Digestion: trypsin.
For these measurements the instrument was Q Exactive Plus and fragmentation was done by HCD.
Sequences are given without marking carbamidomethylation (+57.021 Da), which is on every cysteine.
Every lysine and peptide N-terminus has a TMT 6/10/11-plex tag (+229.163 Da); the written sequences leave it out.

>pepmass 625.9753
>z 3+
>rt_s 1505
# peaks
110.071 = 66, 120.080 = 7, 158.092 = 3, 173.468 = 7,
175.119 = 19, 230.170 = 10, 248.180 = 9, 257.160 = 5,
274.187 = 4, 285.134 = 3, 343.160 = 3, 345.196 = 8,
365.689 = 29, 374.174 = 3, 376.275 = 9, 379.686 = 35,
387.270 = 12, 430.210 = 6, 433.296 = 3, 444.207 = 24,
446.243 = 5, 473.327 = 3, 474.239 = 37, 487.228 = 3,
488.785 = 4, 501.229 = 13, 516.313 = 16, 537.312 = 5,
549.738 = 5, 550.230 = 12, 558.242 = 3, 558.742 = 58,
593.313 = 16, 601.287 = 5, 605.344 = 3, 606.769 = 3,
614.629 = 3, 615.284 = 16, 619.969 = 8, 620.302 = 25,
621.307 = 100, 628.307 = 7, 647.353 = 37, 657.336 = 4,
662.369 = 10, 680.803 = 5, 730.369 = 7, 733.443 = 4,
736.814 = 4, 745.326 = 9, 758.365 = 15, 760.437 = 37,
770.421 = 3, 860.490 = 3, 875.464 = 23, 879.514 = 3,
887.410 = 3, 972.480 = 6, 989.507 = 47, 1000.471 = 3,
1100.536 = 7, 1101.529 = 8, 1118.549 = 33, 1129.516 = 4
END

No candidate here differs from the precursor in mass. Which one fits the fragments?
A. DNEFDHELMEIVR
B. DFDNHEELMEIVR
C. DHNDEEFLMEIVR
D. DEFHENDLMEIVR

D, namely DEFHENDLMEIVR. The matched b and y ions number 11 for A, 11 for B, 11 for C and 22 for D.

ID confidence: 99%
Fragment annotation: 621.307 = b3, 110.071 = immonium H, 558.742 = b7++, 989.507 = y8, 647.353 = y5, 474.239 = b2, 760.437 = y6, 379.686 = b4++, 1118.549 = y9, 620.302 = p-NH3+++, 444.207 = b5++, 875.464 = y7, 175.119 = y1, 615.284 = b8++, 516.313 = y4, 593.313 = a3, 758.365 = b4, 501.229 = b6++, 387.270 = y3, 550.230 = b7-NH3++, 230.170 = cleaved tag, 745.326 = b10++, 345.196 = b1, 619.969 = p-H2O+++, 1101.529 = y9-NH3, 1100.536 = y9-H2O, 628.307 = y10++, 730.369 = a4, 120.080 = immonium F, 972.480 = y8-NH3, 446.243 = a2, 257.160 = y2-NH3, 680.803 = b9++, 549.738 = b7-H2O++, 736.814 = b10-NH3++, 274.187 = y2, 285.134 = int. FH, 158.092 = y1-NH3, 374.174 = int. LME, 343.160 = int. NDL, 606.769 = b8-NH3++, 887.410 = b5